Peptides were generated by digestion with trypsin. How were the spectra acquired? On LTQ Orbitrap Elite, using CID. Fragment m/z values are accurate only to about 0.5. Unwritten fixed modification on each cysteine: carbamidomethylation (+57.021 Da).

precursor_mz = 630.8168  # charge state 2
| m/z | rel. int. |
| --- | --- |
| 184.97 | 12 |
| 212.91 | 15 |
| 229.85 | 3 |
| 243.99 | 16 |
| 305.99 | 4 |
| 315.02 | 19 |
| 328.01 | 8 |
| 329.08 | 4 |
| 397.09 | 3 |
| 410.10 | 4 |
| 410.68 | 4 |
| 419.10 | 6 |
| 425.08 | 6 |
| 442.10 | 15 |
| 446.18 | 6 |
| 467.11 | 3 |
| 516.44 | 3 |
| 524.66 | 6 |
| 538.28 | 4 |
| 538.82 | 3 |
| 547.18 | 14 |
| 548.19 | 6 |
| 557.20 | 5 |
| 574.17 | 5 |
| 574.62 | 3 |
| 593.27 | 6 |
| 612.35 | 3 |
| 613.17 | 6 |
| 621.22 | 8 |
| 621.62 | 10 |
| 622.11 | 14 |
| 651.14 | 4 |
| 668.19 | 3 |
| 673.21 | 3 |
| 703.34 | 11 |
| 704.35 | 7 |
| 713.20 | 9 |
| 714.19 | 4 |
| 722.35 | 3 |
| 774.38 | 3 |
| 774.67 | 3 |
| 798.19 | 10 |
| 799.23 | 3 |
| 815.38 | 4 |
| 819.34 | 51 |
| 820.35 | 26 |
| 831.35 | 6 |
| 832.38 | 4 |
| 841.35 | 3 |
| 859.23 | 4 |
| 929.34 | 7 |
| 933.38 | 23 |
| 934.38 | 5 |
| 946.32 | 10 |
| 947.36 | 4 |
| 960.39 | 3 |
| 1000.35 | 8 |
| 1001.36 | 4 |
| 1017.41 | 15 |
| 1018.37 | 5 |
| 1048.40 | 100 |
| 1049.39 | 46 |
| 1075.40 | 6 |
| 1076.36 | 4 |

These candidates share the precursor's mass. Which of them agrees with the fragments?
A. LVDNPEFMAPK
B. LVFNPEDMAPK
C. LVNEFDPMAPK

A; LVDNPEFMAPK. Matched fragment ions of the b and y series: 20 for A, 10 for B and 11 for C.

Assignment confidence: secure
Assigned peaks: a2 (184.97); b2 (212.91); y2 (243.99); y3 (315.02); b3 (328.01); y7++ (410.10); b4-NH3 (425.08); b4 (442.10); y4 (446.18); y8++ (467.11); y9++ (524.66); y10++ (574.17); y5 (593.27); p-H2O++ (621.62); b6-NH3 (651.14); b6 (668.19); y6 (722.35); b7-NH3 (798.19); b7-NH3 isotope (799.23); b7 (815.38); y7 (819.34); y7 isotope (820.35); b8-NH3 (929.34); y8 (933.38); y8 isotope (934.38); b8 (946.32); b8 isotope (947.36); b9-NH3 (1000.35); b9-NH3 isotope (1001.36); b9 (1017.41); b9 isotope (1018.37); y9 (1048.40); y9 isotope (1049.39)